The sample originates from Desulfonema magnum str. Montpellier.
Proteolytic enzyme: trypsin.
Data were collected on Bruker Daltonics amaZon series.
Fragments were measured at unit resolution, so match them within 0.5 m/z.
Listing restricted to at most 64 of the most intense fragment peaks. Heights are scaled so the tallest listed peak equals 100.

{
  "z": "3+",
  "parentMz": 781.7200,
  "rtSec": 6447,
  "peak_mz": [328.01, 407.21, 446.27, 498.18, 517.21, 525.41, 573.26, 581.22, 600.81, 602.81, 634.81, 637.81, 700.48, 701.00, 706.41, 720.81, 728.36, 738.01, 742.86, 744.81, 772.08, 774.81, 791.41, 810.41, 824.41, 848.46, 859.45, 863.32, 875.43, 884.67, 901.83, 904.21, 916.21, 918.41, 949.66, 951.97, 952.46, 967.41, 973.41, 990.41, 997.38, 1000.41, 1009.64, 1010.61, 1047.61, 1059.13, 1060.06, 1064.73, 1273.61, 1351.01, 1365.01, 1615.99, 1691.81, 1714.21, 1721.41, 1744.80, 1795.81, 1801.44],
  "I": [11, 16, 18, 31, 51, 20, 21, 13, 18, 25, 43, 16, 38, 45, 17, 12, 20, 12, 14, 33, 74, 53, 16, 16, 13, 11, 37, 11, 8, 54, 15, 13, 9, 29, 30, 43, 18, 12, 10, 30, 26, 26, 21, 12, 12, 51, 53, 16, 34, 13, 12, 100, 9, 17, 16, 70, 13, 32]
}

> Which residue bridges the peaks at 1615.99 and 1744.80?
The difference is 128.81, which corresponds to glutamate (E), residue mass 129.04.

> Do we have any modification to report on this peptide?
No, none to report.

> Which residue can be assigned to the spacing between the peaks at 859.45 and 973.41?
The spacing of 113.96 matches asparagine (N), whose residue mass is 114.04.

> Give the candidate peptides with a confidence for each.
ILVDTGEMNPIQSAEREDAVR
How sure: secure
Alternative assignments: none

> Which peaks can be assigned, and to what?
b6-H2O or y10++ at 581.22, y11++ at 637.81, y19+++ at 706.41, b7 at 728.36, y13++ at 742.86, b8 at 859.45, y16++ at 901.83, y17++ at 951.97, b9 at 973.41, b18++ or y18-H2O++ at 1000.41, y18++ at 1009.64, y19++ at 1059.13, y11 at 1273.61, y14 at 1615.99, y15 at 1744.80

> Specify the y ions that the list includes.
y11, y13, y14, y15, y16, y17, y18 and y19.